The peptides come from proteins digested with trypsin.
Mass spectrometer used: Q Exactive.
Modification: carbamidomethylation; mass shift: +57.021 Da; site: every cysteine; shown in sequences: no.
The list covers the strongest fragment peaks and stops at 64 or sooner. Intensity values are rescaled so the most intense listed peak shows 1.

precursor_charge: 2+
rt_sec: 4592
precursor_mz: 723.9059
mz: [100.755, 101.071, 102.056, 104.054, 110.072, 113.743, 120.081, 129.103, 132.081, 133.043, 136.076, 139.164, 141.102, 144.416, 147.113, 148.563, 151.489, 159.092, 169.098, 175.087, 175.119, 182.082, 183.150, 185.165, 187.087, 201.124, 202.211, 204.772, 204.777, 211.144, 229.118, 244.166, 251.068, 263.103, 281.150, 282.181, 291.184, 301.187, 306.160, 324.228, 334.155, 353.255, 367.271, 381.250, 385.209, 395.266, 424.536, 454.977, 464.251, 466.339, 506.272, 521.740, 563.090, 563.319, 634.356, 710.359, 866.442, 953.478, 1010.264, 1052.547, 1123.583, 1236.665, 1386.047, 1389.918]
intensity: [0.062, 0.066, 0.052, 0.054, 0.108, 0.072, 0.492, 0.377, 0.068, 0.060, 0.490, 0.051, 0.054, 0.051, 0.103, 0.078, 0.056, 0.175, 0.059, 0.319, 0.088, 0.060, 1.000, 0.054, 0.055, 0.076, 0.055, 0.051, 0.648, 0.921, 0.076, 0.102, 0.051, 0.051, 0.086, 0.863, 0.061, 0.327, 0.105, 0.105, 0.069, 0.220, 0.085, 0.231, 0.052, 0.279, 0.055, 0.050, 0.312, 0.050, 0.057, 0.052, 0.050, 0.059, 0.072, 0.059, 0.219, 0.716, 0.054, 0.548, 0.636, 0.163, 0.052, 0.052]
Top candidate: LPLAVSTMAVYGPK - 99%
Modifications: none | Mass error: +1.4 ppm | Bonds covered: 11 of 13 | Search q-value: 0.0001 | Observed mass: 1445.797 Da
Fragment matches:
147.113 → y1
244.166 → y2
301.187 → y3
464.251 → y4
563.319 → y5
634.356 → y6
866.442 → y8
953.478 → y9
1052.547 → y10
1123.583 → y11
1236.665 → y12
211.144 → b2
324.228 → b3
395.266 → b4
129.103 → y1-H2O
183.150 → a2
367.271 → a4
282.181 → int. PLA
381.250 → int. PLAV
104.054 → M immonium
136.076 → Y immonium